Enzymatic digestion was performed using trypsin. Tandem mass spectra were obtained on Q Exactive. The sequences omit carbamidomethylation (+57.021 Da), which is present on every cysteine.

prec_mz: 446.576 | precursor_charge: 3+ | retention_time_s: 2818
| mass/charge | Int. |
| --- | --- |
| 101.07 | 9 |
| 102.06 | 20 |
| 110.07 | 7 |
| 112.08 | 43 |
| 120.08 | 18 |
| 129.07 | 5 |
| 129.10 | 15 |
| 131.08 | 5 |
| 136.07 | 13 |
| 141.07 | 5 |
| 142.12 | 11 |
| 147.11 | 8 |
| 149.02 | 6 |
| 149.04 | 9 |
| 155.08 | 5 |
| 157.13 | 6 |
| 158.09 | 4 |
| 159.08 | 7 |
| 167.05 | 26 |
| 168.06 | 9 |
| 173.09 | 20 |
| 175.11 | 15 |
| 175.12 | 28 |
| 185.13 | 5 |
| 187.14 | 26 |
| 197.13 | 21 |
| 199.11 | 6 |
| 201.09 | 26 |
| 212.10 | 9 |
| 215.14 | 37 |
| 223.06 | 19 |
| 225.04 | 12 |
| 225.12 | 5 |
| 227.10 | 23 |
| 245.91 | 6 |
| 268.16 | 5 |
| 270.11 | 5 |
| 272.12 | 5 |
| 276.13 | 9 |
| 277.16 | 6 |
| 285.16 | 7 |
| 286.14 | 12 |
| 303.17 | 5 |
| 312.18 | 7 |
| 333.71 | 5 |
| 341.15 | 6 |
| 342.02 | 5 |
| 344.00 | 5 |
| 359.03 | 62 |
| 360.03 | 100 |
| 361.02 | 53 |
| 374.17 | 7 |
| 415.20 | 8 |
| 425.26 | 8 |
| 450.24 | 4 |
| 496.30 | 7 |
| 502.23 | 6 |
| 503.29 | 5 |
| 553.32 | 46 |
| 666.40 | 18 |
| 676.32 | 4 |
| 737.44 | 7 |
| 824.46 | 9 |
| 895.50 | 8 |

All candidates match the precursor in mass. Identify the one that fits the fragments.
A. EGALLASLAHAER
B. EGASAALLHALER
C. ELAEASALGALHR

Candidate C: ELAEASALGALHR. Tally of matched b and y ions: 1 for A, 1 for B and 11 for C.

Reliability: confident, 99%
Fragment ions: 102.06 (a1), 110.07 (immonium H), 158.09 (y1-NH3), 175.12 (y1), 215.14 (a2), 225.12 (b2-H2O), 272.12 (internal AEA), 277.16 (y5++), 312.18 (y2), 333.71 (y6++), 425.26 (y3), 496.30 (y4), 553.32 (y5), 666.40 (y6), 737.44 (y7), 824.46 (y8), 895.50 (y9)